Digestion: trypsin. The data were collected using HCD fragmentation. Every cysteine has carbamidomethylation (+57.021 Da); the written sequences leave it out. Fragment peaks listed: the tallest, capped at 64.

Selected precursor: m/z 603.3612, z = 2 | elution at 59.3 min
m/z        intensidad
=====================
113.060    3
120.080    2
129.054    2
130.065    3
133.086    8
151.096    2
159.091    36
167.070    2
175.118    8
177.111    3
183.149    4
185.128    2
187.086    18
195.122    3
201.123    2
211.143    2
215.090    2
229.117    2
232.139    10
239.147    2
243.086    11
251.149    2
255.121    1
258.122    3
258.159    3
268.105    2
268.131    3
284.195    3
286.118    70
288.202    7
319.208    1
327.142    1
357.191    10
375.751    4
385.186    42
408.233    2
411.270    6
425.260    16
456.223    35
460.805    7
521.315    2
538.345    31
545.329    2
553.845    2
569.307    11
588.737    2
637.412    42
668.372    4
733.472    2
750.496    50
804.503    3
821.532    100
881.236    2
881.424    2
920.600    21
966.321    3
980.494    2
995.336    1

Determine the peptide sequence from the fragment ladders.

Precursor neutral mass is 1204.708 Da (m/z 603.3612, charge state 2+).

Here is the y series, read from the C-terminus and starting from water plus a proton (19.018):
y1 175.118: +156.100 = R
y2 288.202: +113.084 = L/I
y3 425.260: +137.058 = H
y4 538.345: +113.085 = L/I
y5 637.412: +99.067 = V
y6 750.496: +113.084 = L/I
y7 821.532: +71.036 = A
y8 920.600: +99.068 = V
From the last y ion to the intact peptide (MH+): 285.12 = an open gap

In the b series, reading runs from the N-terminus and begins at a proton (1.007):
b(n) 286.118: +285.111 = an open gap
b(n) 385.186: +99.068 = V
b(n) 456.223: +71.037 = A
b(n) 569.307: +113.084 = L/I
b(n) 668.372: +99.065 = V

Combined: [gap 285.111]VALVLHLR. These steps give only the mass of each gap. Read L as L or I.

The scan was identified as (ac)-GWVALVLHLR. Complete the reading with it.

285.111 = (ac)-GW (calculated 285.111)
Its calculated mass is 1204.708 Da, and the precursor gives 1204.708.

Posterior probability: 99%
Peaks accounted for: 159.091: imm. W, 175.118: y1, 185.128: internal-AL, 251.149: internal-LH, 258.122: a2, 268.105: b2-18, 284.195: internal-VAL, 286.118: b2, 288.202: y2, 319.208: y5^2, 357.191: a3, 375.751: y6^2, 385.186: b3, 408.233: y3-17, 411.270: y7^2, 425.260: y3, 456.223: b4, 460.805: y8^2, 521.315: y4-17, 538.345: y4, 545.329: y9-17^2, 553.845: y9^2, 569.307: b5, 637.412: y5, 668.372: b6, 733.472: y6-17, 750.496: y6, 804.503: y7-17, 821.532: y7, 920.600: y8